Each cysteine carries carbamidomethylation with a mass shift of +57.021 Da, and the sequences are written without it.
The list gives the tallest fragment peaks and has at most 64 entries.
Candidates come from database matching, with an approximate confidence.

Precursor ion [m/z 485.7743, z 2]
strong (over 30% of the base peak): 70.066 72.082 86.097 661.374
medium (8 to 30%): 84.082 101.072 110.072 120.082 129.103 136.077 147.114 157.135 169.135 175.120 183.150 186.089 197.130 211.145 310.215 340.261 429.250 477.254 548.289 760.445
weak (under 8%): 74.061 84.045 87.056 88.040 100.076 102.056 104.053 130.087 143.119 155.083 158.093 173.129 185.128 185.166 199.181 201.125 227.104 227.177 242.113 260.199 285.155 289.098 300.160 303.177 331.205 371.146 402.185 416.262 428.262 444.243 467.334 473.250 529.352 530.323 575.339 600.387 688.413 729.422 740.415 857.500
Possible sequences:
#1 [+27.9949]-VNEALLQR | fair
Measured neutral mass: 969.534 Da
What each peak is: 72.082 is imm(V) | 84.045 is imm(E-H2O) | 86.097 is imm(L/I) | 87.056 is imm(N) | 100.076 is a1 | 101.072 is imm(Q) | 102.056 is imm(E) | 158.093 is y1-NH3 | 175.120 is y1 | 242.113 is b2 | 303.177 is y2 | 416.262 is y3 | 477.254 is parent-NH3^2 | 529.352 is y4 | 600.387 is y5 | 729.422 is y6

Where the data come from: Sample organism: Homo sapiens. Conditions of this sample: material: kidney biopsy, formalin-fixed paraffin-embedded; clinical group: focal segmental glomerulosclerosis (children). Digestion: trypsin. Tandem mass spectra were obtained on Q Exactive HF by means of HCD fragmentation.